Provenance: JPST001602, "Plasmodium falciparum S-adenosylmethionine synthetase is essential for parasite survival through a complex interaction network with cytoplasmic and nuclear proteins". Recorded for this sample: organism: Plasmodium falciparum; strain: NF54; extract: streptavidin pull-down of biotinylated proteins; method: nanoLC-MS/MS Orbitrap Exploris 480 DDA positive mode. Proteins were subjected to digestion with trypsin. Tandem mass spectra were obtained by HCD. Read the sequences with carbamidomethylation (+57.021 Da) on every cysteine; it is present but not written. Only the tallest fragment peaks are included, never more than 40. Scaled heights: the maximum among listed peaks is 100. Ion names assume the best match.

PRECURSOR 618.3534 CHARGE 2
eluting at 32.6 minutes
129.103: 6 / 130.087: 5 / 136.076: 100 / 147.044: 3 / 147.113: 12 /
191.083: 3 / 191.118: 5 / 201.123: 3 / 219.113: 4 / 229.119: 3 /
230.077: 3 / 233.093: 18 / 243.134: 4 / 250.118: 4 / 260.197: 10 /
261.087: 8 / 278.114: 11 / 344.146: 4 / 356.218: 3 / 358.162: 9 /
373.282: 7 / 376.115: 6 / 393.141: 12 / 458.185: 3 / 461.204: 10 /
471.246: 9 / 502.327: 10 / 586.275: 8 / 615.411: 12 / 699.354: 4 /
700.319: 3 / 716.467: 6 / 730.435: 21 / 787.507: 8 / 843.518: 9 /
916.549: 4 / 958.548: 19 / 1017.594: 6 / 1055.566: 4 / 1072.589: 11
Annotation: 502.327 y4; 615.411 y5 +I; 716.467 y6 +T; 787.507 y7 +A; 916.549 y8 +E; 1017.594 y9 +T; 219.113 b2 +FA; 191.118 a2
Ranking:
* FATEATITILR [probable]
Monoisotopic mass: 1234.6921 Da | Precursor error: +0.1 ppm | Explained intensity: 14% | Backbone bonds with an ion: 6 of 10 | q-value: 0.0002 | Order not fixed by the main ion series: F1-A2, T8-R11
Probable second peptide in the scan: YNDLDIEIIK/2 at m/z 618.33, with 147.113 y1; 260.197 y2; 278.114 b2; 373.282 y3; 393.141 b3; 730.435 y6; 843.518 y7; 958.548 y8; 1072.589 y9